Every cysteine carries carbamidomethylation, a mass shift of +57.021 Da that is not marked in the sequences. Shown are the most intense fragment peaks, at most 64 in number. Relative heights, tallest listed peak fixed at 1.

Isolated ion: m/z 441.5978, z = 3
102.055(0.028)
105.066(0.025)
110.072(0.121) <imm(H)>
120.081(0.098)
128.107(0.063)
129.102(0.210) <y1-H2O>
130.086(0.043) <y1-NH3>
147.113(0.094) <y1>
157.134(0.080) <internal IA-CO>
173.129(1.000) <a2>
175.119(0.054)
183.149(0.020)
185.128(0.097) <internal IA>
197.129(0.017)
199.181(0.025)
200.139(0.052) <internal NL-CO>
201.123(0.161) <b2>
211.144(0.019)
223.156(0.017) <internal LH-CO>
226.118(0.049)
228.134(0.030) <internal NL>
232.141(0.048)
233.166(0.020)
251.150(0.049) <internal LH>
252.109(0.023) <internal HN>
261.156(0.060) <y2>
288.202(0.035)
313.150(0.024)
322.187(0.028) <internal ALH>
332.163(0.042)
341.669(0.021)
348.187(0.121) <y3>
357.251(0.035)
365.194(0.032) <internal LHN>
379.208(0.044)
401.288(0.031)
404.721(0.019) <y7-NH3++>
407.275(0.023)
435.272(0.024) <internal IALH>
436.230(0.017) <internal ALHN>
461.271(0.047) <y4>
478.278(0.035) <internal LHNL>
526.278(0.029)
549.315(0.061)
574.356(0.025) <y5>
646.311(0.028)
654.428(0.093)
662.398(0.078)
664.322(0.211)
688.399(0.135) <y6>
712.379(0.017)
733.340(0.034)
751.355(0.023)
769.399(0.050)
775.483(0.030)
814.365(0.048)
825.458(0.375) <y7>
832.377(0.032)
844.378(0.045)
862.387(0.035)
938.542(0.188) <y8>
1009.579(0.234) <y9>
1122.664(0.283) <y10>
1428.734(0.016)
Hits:
- SIIALHNLISNK - 99%
Mods: none
Calculated monoisotopic mass: 1321.7718 Da
Precursor error: -0.2 ppm
Neutral mass: 1321.772 Da
Order not shown by the fragments: S1-I2

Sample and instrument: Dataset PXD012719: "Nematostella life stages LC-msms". Sample from Nematostella vectensis. The proteins were cleaved with trypsin. Acquisition instrument: Q Exactive. The peak lists were processed by MaxQuant, which moves fragments of known charge to their 1+ m/z.